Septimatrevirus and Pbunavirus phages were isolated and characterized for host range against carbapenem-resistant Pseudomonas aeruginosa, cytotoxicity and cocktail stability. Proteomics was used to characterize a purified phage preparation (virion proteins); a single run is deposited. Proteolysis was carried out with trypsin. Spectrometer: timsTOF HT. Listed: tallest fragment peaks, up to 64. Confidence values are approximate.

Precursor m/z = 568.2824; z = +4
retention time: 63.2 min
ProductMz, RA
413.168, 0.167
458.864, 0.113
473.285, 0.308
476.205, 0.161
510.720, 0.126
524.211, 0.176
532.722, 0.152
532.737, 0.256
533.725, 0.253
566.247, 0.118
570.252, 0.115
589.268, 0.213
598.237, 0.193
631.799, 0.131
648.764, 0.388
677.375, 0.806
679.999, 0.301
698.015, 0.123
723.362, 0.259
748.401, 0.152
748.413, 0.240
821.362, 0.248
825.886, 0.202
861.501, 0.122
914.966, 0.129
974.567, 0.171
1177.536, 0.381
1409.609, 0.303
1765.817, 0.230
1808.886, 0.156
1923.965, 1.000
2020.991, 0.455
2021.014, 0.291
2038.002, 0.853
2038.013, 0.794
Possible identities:
  TMNPDEARDHELLAGFQAVR - high
Modified residues: none | Molecular formula: C96H152N30O32S | Precursor mass error: +4.2 ppm | Explained intensity: 54% | Backbone bonds with an ion: 8 of 19 | Observed mass: 2269.100 Da | Residues the ladder does not order: T1-M2, P4-E11, Q17-R20
Identified fragments: 413.168 PDEA internal, 473.285 y4, 648.764 b11 2+, 677.375 y6, 679.999 y18 3+, 748.413 y7, 825.886 b15 2+, 861.501 y8, 974.567 y9, 1409.609 b12, 1808.886 y16-H2O, 1923.965 y17, 2020.991 y18-NH3, 2038.013 y18